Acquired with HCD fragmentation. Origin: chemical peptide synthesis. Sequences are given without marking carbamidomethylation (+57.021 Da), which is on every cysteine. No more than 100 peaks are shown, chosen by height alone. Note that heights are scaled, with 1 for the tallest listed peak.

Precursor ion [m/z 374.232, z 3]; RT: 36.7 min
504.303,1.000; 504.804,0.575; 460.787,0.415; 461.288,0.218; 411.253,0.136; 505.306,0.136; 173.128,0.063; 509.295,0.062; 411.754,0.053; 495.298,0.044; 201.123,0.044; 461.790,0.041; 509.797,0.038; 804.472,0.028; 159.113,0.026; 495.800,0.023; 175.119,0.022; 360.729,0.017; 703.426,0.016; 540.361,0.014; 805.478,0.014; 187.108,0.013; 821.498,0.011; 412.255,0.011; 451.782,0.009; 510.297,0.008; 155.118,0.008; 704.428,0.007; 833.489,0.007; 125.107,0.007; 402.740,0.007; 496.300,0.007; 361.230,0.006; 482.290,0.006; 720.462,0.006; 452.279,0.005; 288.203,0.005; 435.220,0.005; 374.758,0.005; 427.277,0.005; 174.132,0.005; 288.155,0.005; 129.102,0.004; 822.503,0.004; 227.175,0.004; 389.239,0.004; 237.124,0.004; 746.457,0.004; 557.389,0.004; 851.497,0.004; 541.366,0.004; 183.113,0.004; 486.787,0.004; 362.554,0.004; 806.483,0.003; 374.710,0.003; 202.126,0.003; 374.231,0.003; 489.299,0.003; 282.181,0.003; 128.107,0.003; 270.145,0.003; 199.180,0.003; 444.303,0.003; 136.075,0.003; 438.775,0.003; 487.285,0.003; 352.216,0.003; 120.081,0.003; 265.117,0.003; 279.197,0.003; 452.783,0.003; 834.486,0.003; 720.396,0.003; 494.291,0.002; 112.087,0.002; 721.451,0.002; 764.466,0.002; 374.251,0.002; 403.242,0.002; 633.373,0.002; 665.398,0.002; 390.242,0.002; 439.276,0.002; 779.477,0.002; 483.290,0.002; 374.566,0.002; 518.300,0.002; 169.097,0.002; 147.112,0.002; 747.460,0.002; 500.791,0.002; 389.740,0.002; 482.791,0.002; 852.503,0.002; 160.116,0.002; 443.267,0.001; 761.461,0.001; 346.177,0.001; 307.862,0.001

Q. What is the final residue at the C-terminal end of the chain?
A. That is arginine (R).

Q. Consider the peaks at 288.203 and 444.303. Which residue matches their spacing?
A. With a residue mass of 156.101, arginine (R) matches the gap of 156.100.

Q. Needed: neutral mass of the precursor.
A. The m/z less the proton mass (1.00728), all multiplied by 3, is 1119.674 Da.

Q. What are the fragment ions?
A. 175.119 [y_1]; 288.203 [y_2]; 444.303 [y_3]; 557.389 [y_4]; 279.197 [y_4^2]; 360.729 [y_5^2]; 821.498 [y_6]; 411.253 [y_6^2]; 460.787 [y_7^2]; 504.303 [y_8^2]; 201.123 [b_2]; 833.489 [b_7]; 427.277 [y_3-NH3]; 540.361 [y_4-NH3]; 703.426 [y_5-NH3]; 352.216 [y_5-NH3^2]; 804.472 [y_6-NH3]; 402.740 [y_6-NH3^2]; 451.782 [y_7-H2O^2]; 495.298 [y_8-H2O^2]; 183.113 [b_2-H2O]; 282.181 [b_3-H2O]; 173.128 [a_2]; 374.231 [precursor^3]; 159.113 [internal-SV-CO]; 169.097 [internal-SV-H2O]; 187.108 [internal-SV]; 237.124 [internal-TY-CO]; 265.117 [internal-TY]; 270.145 [internal-SVT-H2O]; 288.155 [internal-SVT]; 112.087 [R-NH3 immonium]; 136.075 [Y immonium]; 160.116 [internal-SV-CO M+1]; 174.132 [a_2 M+1]; 202.126 [b_2 M+1]; 361.230 [y_5^2 M+1]; 374.566 [precursor^3 M+1]; 403.242 [y_6-NH3^2 M+1]; 411.754 [y_6^2 M+1]; 412.255 [y_6^2 M+2]; 452.279 [y_7-H2O^2 M+1]; 452.783 [y_7-H2O^2 M+2]; 461.288 [y_7^2 M+1]; 461.790 [y_7^2 M+2]; 495.800 [y_8-H2O^2 M+1]; 496.300 [y_8-H2O^2 M+2]; 504.804 [y_8^2 M+1]; 505.306 [y_8^2 M+2]; 541.366 [y_4-NH3 M+1]; 704.428 [y_5-NH3 M+1]; 805.478 [y_6-NH3 M+1]; 806.483 [y_6-NH3 M+2]; 822.503 [y_6 M+1]; 834.486 [b_7 M+1]

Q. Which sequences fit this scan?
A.
* LSVTYLRLR (0.99)

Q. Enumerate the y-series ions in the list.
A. y1, y2, y3, y4, y5, y6, y7 and y8.

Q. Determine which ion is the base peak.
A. The signal at m/z 504.303 is annotated y_8^2: the last 8 residues (SVTYLRLR), charge 2+.